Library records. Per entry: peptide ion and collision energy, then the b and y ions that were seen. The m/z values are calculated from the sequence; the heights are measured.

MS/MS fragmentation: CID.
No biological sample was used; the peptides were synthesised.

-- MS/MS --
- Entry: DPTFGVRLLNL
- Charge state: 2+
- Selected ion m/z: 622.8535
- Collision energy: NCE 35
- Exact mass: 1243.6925
(213.087) 0.020 = b2+
(246.145) 0.170 = y2+
(314.135) 0.140 = b3+
(314.711) 0.010 = y5++
(359.229) 0.040 = y3+
(461.203) 0.120 = b4+
(466.290) 0.040 = y8++
(472.313) 0.140 = y4+
(500.285) 0.250 = b9++
(516.814) 0.190 = y9++
(518.225) 0.110 = b5+
(557.306) 1.000 = b10++
(565.340) 0.220 = y10++
(617.293) 0.020 = b6+
(628.414) 0.150 = y5+
(727.482) 0.150 = y6+
(773.394) 0.170 = b7+
(784.504) 0.810 = y7+
(886.478) 0.160 = b8+
(931.572) 0.280 = y8+
(999.562) 0.840 = b9+
(1032.620) 0.070 = y9+
(1113.605) 0.080 = b10+

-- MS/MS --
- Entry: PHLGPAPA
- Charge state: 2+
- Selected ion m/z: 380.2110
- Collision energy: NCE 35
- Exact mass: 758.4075
(187.108) 0.790 = y2+
(235.119) 0.100 = b2+
(258.145) 0.010 = y3+
(287.161) 0.020 = b6++
(335.687) 0.420 = b7++
(348.203) 0.040 = b3+
(355.198) 0.040 = y4+
(405.224) 0.040 = b4+
(412.219) 0.060 = y5+
(502.277) 0.020 = b5+
(525.303) 0.070 = y6+
(573.314) 1.000 = b6+
(670.367) 0.020 = b7+

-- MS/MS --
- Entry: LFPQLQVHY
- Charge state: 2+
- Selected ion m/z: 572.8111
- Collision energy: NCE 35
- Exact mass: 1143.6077
(261.160) 0.060 = b2+
(319.140) 0.010 = y2+
(442.735) 1.000 = y7++
(482.274) 0.010 = b8++
(516.269) 0.010 = y8++
(546.267) 0.010 = y4+
(599.355) 0.010 = b5+
(659.351) 0.020 = y5+
(826.482) 0.010 = b7+
(884.462) 0.200 = y7+

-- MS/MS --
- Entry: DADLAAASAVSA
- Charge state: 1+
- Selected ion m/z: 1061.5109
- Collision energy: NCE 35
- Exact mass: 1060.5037
(557.257) 0.020 = b6+
(628.294) 0.060 = b7+
(715.326) 0.050 = b8+
(760.420) 0.010 = y9+
(786.363) 0.190 = b9+
(885.431) 1.000 = b10+
(972.463) 0.660 = b11+

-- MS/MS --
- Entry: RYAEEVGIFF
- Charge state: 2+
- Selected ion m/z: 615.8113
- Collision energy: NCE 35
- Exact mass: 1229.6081
(313.155) 0.620 = y2+
(459.738) 0.160 = b8++
(483.260) 0.070 = y4+
(520.251) 0.020 = b4+
(533.272) 0.680 = b9++
(582.329) 0.040 = y5+
(649.294) 0.040 = b5+
(711.371) 0.010 = y6+
(748.362) 0.120 = b6+
(805.384) 0.050 = b7+
(918.468) 1.000 = b8+
(1065.536) 0.100 = b9+

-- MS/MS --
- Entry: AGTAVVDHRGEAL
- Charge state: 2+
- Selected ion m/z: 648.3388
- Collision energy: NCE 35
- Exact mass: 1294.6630
(230.114) 0.030 = b3+
(301.151) 0.090 = b4+
(341.685) 0.020 = y6++
(389.203) 0.010 = y4+
(400.219) 0.170 = b5+
(448.733) 0.050 = y8++
(454.241) 0.100 = b9++
(482.752) 0.030 = b10++
(498.267) 0.170 = y9++
(499.287) 0.080 = b6+
(533.786) 0.270 = y10++
(545.304) 0.160 = y5+
(547.273) 0.710 = b11++
(582.791) 0.690 = b12++
(584.309) 0.260 = y11++
(612.820) 0.120 = y12++
(614.314) 0.110 = b7+
(682.363) 0.690 = y6+
(751.373) 0.080 = b8+
(797.390) 0.700 = y7+
(896.458) 1.000 = y8+
(907.474) 0.070 = b9+
(964.496) 0.010 = b10+
(995.527) 0.270 = y9+
(1066.564) 0.060 = y10+
(1093.538) 0.010 = b11+